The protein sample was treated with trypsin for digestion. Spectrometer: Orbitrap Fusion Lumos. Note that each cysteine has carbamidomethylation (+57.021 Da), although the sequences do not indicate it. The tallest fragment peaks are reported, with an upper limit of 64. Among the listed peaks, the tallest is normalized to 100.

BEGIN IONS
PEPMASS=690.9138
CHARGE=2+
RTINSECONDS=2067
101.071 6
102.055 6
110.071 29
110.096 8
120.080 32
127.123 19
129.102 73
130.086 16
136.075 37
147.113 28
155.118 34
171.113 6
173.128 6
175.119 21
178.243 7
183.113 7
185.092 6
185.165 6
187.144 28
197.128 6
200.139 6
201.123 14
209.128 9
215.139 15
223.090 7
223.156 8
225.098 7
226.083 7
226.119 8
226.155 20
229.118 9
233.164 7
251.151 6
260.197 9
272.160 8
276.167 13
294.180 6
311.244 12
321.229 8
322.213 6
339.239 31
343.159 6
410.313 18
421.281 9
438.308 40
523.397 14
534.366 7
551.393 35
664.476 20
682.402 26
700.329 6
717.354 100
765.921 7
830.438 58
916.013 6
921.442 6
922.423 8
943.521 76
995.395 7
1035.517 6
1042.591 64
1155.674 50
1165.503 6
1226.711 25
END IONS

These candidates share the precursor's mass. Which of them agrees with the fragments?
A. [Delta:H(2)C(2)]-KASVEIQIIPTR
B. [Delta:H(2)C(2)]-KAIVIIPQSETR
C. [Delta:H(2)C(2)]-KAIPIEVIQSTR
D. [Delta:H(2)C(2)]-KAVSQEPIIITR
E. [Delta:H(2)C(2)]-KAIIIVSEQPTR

B, sequence [Delta:H(2)C(2)]-KAIVIIPQSETR. Series b and y, matched ions: 6 for A, 14 for B, 8 for C, 6 for D and 10 for E.

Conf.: 90%
Peak labels:
* 101.071 = imm. Q
* 102.055 = imm. E
* 127.123 = a1
* 155.118 = b1
* 175.119 = y1
* 209.128 = b2-NH3
* 226.119 = int(PQ)
* 226.155 = b2
* 276.167 = y2
* 311.244 = a3
* 321.229 = b3-H2O
* 322.213 = b3-NH3
* 339.239 = b3
* 410.313 = a4
* 421.281 = b4-NH3
* 438.308 = b4
* 523.397 = a5
* 534.366 = b5-NH3
* 551.393 = b5
* 664.476 = b6
* 682.402 = precursor-NH3++
* 700.329 = y6-NH3
* 717.354 = y6
* 830.438 = y7
* 943.521 = y8
* 1042.591 = y9
* 1155.674 = y10
* 1226.711 = y11